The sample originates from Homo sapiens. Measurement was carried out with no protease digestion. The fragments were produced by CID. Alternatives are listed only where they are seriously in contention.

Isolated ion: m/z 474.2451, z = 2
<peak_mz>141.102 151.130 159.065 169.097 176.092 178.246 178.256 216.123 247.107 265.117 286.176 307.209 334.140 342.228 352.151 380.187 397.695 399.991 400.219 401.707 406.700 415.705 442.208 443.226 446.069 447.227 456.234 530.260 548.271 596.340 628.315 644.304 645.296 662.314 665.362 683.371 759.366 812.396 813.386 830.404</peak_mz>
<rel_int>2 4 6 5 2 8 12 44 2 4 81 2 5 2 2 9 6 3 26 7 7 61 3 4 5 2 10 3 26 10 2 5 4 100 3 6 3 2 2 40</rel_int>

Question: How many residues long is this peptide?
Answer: Residues: 9.

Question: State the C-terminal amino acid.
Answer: V, valine.

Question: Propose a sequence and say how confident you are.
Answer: YTSPVNPAV, probability 99%

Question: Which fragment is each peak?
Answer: 662.314 b(6)+, 286.176 y(3)+, 830.404 b(8)+, 400.219 y(4)+, 548.271 b(5)+, 596.340 y(6)+, 683.371 y(7)+, 169.097 int(PA), 644.304 b(6)-H2O+, 334.140 b(3)-H2O+, 265.117 b(2)+, 759.366 b(7)+, 665.362 y(7)-H2O+, 530.260 b(5)-H2O+, 812.396 b(8)-H2O+, 141.102 int(PA-CO), 247.107 b(2)-H2O+, 352.151 b(3)+

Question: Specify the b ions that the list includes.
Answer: b2, b3, b5, b6, b7 and b8.

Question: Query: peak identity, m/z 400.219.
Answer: m/z 400.219 is identified as y(4)+, representing the last 4 residues (NPAV), charge 1+.

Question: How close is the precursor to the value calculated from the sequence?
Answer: That is an error of -0.4 ppm, since the calculated m/z is 474.2453.